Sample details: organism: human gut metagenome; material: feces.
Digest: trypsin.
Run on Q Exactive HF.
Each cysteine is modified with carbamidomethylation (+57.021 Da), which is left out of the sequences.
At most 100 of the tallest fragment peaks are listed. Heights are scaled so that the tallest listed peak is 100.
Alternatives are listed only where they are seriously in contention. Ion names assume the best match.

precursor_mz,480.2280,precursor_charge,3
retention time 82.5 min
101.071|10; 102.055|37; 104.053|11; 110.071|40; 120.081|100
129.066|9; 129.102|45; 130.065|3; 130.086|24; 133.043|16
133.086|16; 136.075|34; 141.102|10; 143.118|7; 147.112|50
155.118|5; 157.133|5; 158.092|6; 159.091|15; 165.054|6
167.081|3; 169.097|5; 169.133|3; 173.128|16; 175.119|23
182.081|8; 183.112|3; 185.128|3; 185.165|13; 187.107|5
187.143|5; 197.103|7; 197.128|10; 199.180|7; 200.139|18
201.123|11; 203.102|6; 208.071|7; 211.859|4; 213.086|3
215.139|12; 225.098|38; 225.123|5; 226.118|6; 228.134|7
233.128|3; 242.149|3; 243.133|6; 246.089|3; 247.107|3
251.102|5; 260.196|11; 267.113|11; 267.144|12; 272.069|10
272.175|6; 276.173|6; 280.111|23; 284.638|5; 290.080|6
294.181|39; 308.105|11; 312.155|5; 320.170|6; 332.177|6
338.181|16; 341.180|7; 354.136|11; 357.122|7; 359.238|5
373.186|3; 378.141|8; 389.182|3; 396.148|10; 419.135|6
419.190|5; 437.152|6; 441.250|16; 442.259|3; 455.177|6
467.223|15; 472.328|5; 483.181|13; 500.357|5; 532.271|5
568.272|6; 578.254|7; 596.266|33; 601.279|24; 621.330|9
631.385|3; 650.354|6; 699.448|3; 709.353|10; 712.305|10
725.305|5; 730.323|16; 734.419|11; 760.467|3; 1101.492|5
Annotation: 120.081 immonium F | 147.112 y_1+ | 129.102 y_1-H2O+ | 110.071 immonium H | 294.181 y_2+ | 102.055 immonium E | 596.266 b_5+ | 130.086 y_1-NH3+ | 601.279 y_4+ | 441.250 y_3+ | 133.043 immonium C(cam) | 173.128 a_2+ | 338.181 b_3+ | 730.323 y_5+ | 467.223 b_4+ | 483.181 int(SHEE) | 201.123 b_2+ | 712.305 y_5-H2O+ | 396.148 int(HEE) | 709.353 b_6+ | 378.141 int(HEE-H2O) | 578.254 b_5-H2O+ | 568.272 a_5+ | 419.135 int(ECF-H2O) | 320.170 b_3-H2O+ | 276.173 y_2-H2O+ | 455.177 int(CFF) | 437.152 int(ECF) | 1101.492 y_8+ | 183.112 b_2-H2O+
Proposed sequence: LSHEELECFFK
Confidence in the match: confident, 99%
Monoisotopic mass: 1437.6599 Da
Share of listed intensity explained: 52%
Residues whose order the peaks leave open: L1-S2